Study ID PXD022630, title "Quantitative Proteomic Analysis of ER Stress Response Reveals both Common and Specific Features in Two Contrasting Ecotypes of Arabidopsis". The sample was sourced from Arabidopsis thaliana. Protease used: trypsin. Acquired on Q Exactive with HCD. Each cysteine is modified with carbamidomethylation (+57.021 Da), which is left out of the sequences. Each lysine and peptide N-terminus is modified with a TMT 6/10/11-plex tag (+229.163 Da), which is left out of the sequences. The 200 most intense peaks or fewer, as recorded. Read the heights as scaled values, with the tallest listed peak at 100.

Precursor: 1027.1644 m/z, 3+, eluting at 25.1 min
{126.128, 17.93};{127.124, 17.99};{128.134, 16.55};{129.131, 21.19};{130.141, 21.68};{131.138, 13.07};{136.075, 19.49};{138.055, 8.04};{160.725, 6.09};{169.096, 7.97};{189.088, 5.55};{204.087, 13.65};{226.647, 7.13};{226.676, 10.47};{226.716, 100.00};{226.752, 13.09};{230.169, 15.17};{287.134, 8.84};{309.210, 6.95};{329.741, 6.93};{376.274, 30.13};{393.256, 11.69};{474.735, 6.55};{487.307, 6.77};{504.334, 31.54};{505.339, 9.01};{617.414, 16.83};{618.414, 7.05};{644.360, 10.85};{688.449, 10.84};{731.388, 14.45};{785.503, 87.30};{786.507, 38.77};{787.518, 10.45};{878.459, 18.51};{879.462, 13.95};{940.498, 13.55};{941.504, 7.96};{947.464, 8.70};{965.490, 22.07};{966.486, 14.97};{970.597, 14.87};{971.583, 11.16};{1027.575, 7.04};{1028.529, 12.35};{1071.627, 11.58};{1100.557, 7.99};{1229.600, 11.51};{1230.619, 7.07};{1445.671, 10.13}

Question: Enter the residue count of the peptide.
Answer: Residue count: 24.

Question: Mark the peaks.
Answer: 376.274 y1 +K, 504.334 y2 +Q, 617.414 y3 +I, 309.210 y3^2, 688.449 y4 +A, 785.503 y5 +P, 393.256 y5^2, 970.597 y7 +GQ, 1071.627 y8 +T, 644.360 b4, 731.388 b5 +S, 878.459 b6 +F, 965.490 b7 +S, 1229.600 b9 +YT, 1445.671 b11 +SE, 487.307 y2-NH3, 947.464 b7-H2O, 169.096 PA internal, 189.088 TS internal, 287.134 TGQ internal, 136.075 Imm-Y, 230.169 tag ion, 126.128 reporter, 127.124 reporter, 128.134 reporter, 129.131 reporter, 130.141 reporter, 131.138 reporter, 505.339 y2 M+1, 618.414 y3 M+1, 786.507 y5 M+1, 787.518 y5 M+2, 879.462 b6 M+1, 966.486 b7 M+1, 1230.619 b9 M+1

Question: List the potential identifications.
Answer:
* AQNTSFSYTSETEDSMTGQPAIQK (0.99)

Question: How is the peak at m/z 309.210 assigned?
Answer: m/z 309.210 is labelled y3^2, which refers to the last 3 residues (IQK), charge 2+.